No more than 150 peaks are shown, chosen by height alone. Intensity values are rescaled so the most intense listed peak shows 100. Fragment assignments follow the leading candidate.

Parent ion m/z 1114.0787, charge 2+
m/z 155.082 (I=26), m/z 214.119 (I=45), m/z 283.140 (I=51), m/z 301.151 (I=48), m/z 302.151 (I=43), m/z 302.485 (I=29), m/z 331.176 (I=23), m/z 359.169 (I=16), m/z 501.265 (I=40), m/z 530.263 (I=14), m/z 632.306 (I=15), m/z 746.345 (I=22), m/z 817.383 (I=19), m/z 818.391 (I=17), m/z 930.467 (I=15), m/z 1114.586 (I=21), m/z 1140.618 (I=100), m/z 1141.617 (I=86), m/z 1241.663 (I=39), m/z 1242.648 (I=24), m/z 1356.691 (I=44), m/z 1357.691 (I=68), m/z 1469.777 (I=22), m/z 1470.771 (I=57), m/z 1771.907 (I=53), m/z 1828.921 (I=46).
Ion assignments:
501.265,y5+
632.306,y6+
746.345,y7+
817.383,y8+
930.467,y9+
1140.618,y11+
1241.663,y12+
1356.691,y13+
1469.777,y14+
214.119,b2+
301.151,b3+
283.140,b3-H2O+
155.082,internal-GP
302.151,internal-PGF
530.263,internal-PGFID
818.391,y8+ isotope
1141.617,y11+ isotope
1357.691,y13+ isotope
Assignment: VNSVGPGFIDTPLLANMGPEAK
Assignment confidence: secure
Molecular formula: C99H159N25O31S
Calculated monoisotopic mass: 2226.1355 Da
Precursor mass error: +3.3 ppm
Precursor neutral mass: 2226.143 Da

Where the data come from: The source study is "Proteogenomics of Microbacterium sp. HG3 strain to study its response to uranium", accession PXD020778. Organism(s): Microbacterium sp. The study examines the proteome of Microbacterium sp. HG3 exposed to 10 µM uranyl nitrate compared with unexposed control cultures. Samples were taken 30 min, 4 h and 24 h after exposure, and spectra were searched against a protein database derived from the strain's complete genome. Experimental condition: strain: HG3. Cleavage enzyme: trypsin. Acquisition was done on Q Exactive HF.